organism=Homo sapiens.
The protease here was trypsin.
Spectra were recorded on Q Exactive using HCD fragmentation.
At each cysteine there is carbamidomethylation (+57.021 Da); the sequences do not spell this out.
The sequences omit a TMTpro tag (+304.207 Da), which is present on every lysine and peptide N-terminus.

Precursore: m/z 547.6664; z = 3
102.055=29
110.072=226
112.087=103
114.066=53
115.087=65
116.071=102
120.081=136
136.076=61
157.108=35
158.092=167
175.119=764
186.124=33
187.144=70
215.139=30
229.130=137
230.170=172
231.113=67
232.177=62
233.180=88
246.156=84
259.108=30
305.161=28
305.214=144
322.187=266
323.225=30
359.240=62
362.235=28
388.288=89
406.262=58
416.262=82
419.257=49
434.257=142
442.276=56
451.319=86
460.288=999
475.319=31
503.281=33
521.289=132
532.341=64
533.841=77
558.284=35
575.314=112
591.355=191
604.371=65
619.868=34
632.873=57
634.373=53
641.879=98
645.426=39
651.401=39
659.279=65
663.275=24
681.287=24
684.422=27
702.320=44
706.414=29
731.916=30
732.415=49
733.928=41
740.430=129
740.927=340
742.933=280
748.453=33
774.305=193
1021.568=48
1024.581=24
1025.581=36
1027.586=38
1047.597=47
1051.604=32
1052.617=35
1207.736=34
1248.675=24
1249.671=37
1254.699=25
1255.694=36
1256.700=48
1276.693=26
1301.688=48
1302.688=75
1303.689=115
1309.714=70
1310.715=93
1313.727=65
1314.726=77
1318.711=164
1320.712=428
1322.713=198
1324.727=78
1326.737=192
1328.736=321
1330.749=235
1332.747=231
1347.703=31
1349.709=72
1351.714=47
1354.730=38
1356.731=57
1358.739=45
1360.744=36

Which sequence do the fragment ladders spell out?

Precursor m/z 547.6664 at 3+ works out to 1639.977 Da neutral mass.

y series, read from the C-terminus, starting from water plus a proton (19.018):
y1 175.119: +156.101 = R
y2 246.156: +71.037 = A
y3 359.240: +113.084 = L/I
y4 460.288: +101.048 = T
y5 575.314: +115.026 = D
y? 1207.736: +632.422 = a gap of unknown composition
Delta (MH+ - last y): 433.25 = E with the terminal +304.21

Reading from the N-terminal end, the b series starts at a proton (1.007):
b1 434.257: +433.250 = E with the terminal +304.21
b2 521.289: +87.032 = S
b3 634.373: +113.084 = L/I

Joining the ladders at b 634.373 and y 575.314: 432.30 = K(+304.21)

The peptide ESLKDTIAR is the match, with a theoretical mass of 1639.975 Da. The mass differences alone cannot distinguish L from I.

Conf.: 0.99
Peak annotations: E immonium = 102.055; R-NH3 immonium = 112.087; y1-H2O = 157.108; y1-NH3 = 158.092; y1 = 175.119; y2-NH3 = 229.130; y2 = 246.156; cleaved tag = 305.214; y3 = 359.240; a1 = 406.262; b1 = 434.257; y4-H2O = 442.276; y4 = 460.288; b2-H2O = 503.281; b2 = 521.289; b4 2+ = 533.841; y5-NH3 = 558.284; y5 = 575.314; b5 2+ = 591.355; y8 2+ = 604.371; b6-H2O 2+ = 632.873; b3 = 634.373; b6 2+ = 641.879; internal SLKD = 748.453; y8 = 1207.736